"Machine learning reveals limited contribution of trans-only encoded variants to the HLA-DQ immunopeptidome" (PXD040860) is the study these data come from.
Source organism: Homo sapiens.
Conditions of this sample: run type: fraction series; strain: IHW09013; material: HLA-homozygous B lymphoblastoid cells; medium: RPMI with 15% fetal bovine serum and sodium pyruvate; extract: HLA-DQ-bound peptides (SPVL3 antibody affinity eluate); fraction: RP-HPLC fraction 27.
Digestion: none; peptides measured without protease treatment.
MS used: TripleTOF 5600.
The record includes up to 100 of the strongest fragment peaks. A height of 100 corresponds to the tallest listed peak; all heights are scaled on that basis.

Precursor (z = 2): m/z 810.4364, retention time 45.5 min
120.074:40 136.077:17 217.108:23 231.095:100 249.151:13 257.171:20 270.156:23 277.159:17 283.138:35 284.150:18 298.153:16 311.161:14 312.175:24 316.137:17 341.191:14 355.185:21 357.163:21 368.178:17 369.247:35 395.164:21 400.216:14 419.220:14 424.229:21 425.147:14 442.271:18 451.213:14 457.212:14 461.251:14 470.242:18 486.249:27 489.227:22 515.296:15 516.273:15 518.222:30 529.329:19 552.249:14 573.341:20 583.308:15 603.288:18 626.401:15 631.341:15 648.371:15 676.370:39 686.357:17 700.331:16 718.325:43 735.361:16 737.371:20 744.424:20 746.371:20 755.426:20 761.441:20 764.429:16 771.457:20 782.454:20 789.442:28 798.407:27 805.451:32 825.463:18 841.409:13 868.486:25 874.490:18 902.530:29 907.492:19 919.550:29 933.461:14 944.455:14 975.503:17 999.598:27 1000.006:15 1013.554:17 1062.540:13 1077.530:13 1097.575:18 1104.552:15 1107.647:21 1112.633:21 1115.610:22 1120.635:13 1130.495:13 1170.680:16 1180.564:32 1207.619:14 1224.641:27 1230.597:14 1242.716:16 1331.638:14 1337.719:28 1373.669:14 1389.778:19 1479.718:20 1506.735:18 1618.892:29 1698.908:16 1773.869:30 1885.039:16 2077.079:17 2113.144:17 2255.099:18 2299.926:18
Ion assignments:
y2 +PD	231.095
y7	718.325
y13	1230.597
y15 +YL	1506.735
b2 +LY	277.159
b7	676.370
b8 +L	789.442
b9 +L	902.530
b10 +P	999.598
b13 +ATA	1242.716
b14 +F	1389.778
y6-H2O	603.288
y7-H2O	700.331
b8-H2O	771.457
a2	249.151
a7	648.371
a8	761.441
internal YLAA	419.220
immonium Y	136.077
Hits:
1. LYLAASGLLPATAFPD [99%]
Monoisotopic mass: 1618.8607 Da; Mass error: -1.5 ppm; Bond coverage: 9 of 15; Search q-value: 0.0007; Source protein: Solute carrier family 15 member 3 (SLC15A3, Q8IY34); Position in protein: 110-125; Protein's organism: Homo sapiens